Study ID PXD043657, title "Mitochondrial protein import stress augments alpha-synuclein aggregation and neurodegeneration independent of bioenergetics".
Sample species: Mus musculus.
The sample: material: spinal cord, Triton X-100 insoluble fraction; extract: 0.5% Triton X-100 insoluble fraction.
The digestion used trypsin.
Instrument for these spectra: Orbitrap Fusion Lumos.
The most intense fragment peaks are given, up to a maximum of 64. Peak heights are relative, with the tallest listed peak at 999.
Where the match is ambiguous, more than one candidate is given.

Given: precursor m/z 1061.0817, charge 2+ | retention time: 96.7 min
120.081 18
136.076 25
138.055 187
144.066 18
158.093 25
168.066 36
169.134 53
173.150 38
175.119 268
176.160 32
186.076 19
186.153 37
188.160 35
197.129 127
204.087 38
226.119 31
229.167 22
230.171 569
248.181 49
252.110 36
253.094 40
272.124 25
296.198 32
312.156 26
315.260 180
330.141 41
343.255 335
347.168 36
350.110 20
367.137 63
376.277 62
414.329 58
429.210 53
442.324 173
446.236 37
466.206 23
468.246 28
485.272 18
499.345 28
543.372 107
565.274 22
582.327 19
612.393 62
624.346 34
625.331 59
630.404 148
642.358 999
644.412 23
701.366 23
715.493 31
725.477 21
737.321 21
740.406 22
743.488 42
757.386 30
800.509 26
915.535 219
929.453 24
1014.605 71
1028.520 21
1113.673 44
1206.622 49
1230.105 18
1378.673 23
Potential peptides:
#1 [+229.1629]-LVTSIGDVVNHDPVVGDR - firm, 99%
Chemical formula: C89[13C]4H154N25[15N]O30
Calculated monoisotopic mass: 2120.1429 Da
Error: +2.8 ppm
Share of listed intensity explained: 83%
Bond coverage: 14 of 17
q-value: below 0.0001
Protein match: Glycogen phosphorylase, brain form (Pygb, Q8CI94)
Position in protein: 623-640
Organism: Mus musculus
Residues the ladder does not order: N10-H11, P13-V14, G16-D17
Ions assigned: 175.119 y1, 347.168 y3, 446.236 y4, 642.358 y6, 757.386 y7, 1206.622 y11, 1378.673 y13, 343.255 b1, 442.324 b2, 543.372 b3, 630.404 b4, 743.488 b5, 800.509 b6, 915.535 b7, 1014.605 b8, 1113.673 b9, 740.406 b12(2+), 158.093 y1-NH3, 330.141 y3-NH3, 429.210 y4-NH3, 624.346 y6-H2O, 625.331 y6-NH3, 612.393 b4-H2O, 725.477 b5-H2O, 315.260 a1, 414.329 a2, 715.493 a5, 169.134 int. PV-CO, 197.129 int. PV, 252.110 int. NH, 253.094 int. HD, 272.124 int. GDV, 296.198 int. PVV, 312.156 int. DPV, 367.137 int. NHD, 466.206 int. VNHD, 468.246 int. PVVGD, 230.171 intact tag